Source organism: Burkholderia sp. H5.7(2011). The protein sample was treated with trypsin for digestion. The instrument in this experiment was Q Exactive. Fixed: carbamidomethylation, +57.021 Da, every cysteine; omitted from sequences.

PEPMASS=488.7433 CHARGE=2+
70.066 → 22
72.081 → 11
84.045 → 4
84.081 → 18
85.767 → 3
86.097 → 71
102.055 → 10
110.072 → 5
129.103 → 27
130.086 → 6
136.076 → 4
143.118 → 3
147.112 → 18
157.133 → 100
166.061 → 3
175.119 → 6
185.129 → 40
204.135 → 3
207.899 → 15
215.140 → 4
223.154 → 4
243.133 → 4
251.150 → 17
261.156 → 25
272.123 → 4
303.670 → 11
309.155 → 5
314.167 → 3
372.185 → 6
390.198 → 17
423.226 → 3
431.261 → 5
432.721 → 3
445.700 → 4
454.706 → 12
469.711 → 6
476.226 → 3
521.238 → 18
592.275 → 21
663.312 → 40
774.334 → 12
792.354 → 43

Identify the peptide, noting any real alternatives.
ALEAAMEGGK, 99%

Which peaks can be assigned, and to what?
84.045 is E-18 immonium, 84.081 is K-17 immonium, 86.097 is L/I immonium, 102.055 is E immonium, 129.103 is y1-18, 130.086 is y1-17, 147.112 is y1, 157.133 is a2, 185.129 is b2, 204.135 is y2, 215.140 is internal LE-28, 243.133 is internal LE, 261.156 is y3, 272.123 is internal EAA, 314.167 is b3, 372.185 is y4-18, 390.198 is y4, 521.238 is y5, 592.275 is y6, 663.312 is y7, 792.354 is y8

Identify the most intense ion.
m/z 157.133 is assigned as a2, that is, the first 2 residues (AL), charge 1+, minus CO.

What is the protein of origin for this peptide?
Lon protease (lon, A0AA88Z565, Burkholderia cepacia), residues 42 to 51 (shared; other genes: 1).

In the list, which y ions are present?
y1, y2, y3, y4, y5, y6, y7 and y8.

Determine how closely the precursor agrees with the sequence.
The mass error is +2.6 ppm, as the calculated m/z is 488.7420.